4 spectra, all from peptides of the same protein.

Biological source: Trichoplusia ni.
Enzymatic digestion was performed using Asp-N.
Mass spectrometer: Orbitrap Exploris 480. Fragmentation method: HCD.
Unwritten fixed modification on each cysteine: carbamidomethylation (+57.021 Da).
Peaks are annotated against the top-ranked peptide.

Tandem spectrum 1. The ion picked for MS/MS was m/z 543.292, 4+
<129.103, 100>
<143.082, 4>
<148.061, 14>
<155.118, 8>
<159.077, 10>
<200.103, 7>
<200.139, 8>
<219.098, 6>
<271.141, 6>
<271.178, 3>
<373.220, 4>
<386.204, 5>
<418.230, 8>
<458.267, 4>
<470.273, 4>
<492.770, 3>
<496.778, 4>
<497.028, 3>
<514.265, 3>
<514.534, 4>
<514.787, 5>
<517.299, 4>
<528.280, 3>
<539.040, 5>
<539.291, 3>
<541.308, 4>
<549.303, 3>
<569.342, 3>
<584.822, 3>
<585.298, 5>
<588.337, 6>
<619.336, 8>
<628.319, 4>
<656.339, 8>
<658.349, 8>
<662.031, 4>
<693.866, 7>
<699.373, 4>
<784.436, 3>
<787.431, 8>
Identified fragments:
- 143.082: AA internal
- 148.061: y1+
- 159.077: a2+
- 200.103: AQ internal
- 200.139: AK internal
- 219.098: y2+
- 271.141: AQA internal
- 271.178: AKA internal
- 386.204: b4+
- 418.230: y4+
- 458.267: y9++
- 496.778: y20++++
- 497.028: y20++++ isotope
- 514.265: b5+
- 514.534: y21++++
- 514.787: y21++++ isotope
- 517.299: y5+
- 528.280: b11++
- 539.040: prec-NH3++++
- 539.291: prec-NH3++++ isotope
- 549.303: y11-H2O++
- 585.298: b6+
- 588.337: y6+
- 619.336: y19+++
- 628.319: b13++
- 656.339: b7+
- 658.349: y13++
- 662.031: y20+++
- 693.866: y14++
- 699.373: y7-NH3+
- 784.436: b8+
- 787.431: y8+
Best match: DAKAQAAKAAEEAKAQAVKAAE, confident

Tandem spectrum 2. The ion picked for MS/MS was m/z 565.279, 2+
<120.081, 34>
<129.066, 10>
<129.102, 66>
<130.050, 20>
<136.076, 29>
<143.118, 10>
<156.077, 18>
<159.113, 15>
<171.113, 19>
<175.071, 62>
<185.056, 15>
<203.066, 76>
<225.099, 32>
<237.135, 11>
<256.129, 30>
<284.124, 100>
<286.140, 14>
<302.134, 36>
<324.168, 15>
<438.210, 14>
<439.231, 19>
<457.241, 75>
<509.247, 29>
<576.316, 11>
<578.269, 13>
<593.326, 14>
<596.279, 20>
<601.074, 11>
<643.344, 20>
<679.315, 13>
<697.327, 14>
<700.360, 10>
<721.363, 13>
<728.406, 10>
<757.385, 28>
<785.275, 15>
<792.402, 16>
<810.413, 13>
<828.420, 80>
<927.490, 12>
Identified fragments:
- 143.118: VA-CO internal
- 171.113: VA internal
- 175.071: a2+
- 185.056: b2-H2O+
- 203.066: b2+
- 225.099: HS internal
- 237.135: VH internal
- 284.124: b3-H2O+
- 302.134: b3+
- 324.168: SVH internal
- 438.210: NSVH internal
- 439.231: y4-H2O+
- 457.241: y4+
- 643.344: y6+
- 757.385: y7+
- 810.413: y8-H2O+
- 828.420: y8+
- 927.490: y9+
Best match: DSVANSVHSTL, confident

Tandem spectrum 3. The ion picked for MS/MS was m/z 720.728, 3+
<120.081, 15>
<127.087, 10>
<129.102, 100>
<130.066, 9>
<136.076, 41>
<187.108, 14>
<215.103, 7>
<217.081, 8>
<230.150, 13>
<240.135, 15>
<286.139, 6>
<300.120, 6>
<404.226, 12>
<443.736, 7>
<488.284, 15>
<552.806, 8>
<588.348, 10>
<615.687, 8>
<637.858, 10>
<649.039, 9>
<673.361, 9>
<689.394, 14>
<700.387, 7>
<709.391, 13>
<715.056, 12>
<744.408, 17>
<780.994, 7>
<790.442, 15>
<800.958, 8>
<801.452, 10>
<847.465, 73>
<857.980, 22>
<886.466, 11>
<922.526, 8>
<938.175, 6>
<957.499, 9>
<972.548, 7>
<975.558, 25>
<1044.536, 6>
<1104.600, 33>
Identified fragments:
- 215.103: b4-NH3++
- 217.081: b2+
- 230.150: TK internal
- 300.120: b3-H2O+
- 404.226: y4+
- 443.736: b9++
- 488.284: y10++
- 552.806: y11++
- 588.348: y6+
- 637.858: y13++
- 689.394: y7+
- 700.387: y15-NH3++
- 715.056: prec-NH3+++
- 744.408: y16++
- 790.442: y8+
- 800.958: y17++
- 847.465: y9+
- 857.980: y18++
- 886.466: b9+
- 957.499: b10+
- 972.548: y20++
- 975.558: y10+
- 1104.600: y11+
Best match: DTTKNLAAAAVEKGTTAIGTAR, confident

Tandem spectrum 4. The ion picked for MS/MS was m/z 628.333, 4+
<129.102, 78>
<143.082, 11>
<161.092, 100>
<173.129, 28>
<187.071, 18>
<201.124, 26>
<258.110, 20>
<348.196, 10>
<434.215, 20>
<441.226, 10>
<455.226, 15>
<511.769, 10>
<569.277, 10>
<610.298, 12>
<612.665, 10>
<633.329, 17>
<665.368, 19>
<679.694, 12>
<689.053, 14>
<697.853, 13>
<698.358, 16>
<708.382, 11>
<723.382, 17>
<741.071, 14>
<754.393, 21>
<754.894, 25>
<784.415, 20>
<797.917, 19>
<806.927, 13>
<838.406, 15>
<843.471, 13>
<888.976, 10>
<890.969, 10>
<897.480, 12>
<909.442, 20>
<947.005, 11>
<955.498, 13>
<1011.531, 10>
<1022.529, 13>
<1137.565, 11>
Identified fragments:
- 143.082: y2-H2O+
- 161.092: y2+
- 173.129: LS-CO internal
- 187.071: b2+
- 201.124: LS internal
- 258.110: AGE internal
- 434.215: b4-H2O+
- 455.226: b9++
- 511.769: b10++
- 569.277: b11++
- 610.298: b6+
- 633.329: b12++
- 697.853: b13++
- 698.358: b13++ isotope
- 723.382: b7+
- 741.071: b22+++
- 754.393: b14++
- 754.894: b14++ isotope
- 797.917: b15++
- 838.406: b8+
- 909.442: b9+
- 1022.529: b10+
- 1137.565: b11+
Best match: DAKHSAIDALDKELSKVSLAAGEAA, confident

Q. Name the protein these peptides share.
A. Perilipin-4-like isoform X1 (LOC113502218, A0A7E5WFK9).

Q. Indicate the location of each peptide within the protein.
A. DAKHSAIDALDKELSKVSLAAGEAA (69-93), DTTKNLAAAAVEKGTTAIGTAR (566-587), DSVANSVHSTL (902-912), DAKAQAAKAAEEAKAQAVKAAE (979-1000).

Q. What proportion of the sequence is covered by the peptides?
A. 7%, that is 80 of 1115 residues.